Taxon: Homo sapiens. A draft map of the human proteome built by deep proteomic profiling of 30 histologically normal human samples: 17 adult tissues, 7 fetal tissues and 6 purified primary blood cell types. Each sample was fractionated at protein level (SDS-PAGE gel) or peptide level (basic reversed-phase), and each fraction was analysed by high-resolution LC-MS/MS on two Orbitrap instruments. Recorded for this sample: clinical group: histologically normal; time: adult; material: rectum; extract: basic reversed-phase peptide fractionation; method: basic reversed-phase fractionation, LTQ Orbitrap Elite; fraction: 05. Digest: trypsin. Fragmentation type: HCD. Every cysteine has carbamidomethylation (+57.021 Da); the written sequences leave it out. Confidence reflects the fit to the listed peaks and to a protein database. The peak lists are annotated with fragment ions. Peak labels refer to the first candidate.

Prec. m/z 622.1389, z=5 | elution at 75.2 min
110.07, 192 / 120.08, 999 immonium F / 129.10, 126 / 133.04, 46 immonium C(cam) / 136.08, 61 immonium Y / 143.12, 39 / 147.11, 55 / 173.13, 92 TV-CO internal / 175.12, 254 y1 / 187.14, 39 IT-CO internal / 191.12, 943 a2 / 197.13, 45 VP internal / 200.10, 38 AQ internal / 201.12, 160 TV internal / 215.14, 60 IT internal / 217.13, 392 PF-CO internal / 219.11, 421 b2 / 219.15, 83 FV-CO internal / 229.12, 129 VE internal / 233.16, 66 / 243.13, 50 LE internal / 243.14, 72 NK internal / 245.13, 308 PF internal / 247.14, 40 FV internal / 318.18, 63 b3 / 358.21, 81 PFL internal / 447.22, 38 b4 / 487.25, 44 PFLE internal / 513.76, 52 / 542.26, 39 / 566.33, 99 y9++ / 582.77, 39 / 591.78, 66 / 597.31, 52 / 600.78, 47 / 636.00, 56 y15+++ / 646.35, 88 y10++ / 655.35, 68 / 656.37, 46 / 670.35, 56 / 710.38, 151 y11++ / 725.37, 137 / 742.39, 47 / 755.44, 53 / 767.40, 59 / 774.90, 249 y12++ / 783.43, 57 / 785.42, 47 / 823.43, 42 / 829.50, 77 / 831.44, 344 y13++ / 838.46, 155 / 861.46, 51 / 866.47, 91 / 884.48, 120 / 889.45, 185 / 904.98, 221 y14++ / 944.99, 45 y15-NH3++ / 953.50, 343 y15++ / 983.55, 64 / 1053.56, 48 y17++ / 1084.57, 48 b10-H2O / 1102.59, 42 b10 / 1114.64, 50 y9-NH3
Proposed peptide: AFVEAQNKITVPFLEQCPIRGLYKER
Probability: 0.99
Modified residues: only the fixed ones | Molecular formula: C141H224N38O39S | Mass error: +4.7 ppm | Explained intensity: 75% | Bond coverage: 13 of 25 | Organism: Homo sapiens | Neutral mass: 3105.658 Da | Residues the ladder does not order: A1-F2, A5-I9, P18-E25